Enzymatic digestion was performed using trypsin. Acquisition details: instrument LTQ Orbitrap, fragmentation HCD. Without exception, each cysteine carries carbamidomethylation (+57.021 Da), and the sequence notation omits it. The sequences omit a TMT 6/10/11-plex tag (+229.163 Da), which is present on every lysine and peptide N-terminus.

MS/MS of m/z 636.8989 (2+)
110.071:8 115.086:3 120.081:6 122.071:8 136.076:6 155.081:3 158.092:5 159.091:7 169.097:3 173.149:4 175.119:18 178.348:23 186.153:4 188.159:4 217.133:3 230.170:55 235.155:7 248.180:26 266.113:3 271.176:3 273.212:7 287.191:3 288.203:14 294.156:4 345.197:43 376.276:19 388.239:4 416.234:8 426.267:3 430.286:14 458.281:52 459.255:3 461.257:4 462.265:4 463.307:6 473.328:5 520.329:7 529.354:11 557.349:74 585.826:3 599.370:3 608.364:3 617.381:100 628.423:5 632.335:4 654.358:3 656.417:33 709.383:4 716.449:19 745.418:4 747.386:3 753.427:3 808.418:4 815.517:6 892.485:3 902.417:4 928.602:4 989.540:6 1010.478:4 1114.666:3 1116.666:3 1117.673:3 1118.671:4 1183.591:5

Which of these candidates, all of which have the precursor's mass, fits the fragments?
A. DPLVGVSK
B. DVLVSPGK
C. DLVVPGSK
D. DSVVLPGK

C (DLVVPGSK).

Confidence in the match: near certain, 99%
Marked peaks: 376.276 = y1 +K, 463.307 = y2 +S, 520.329 = y3 +G, 617.381 = y4 +P, 716.449 = y5 +V, 815.517 = y6 +V, 928.602 = y7 +L, 345.197 = b1 +D, 458.281 = b2 +L, 557.349 = b3 +V, 656.417 = b4 +V, 599.370 = y4-H2O, 430.286 = a2, 529.354 = a3, 628.423 = a4, 155.081 = int PG, 230.170 = cleaved tag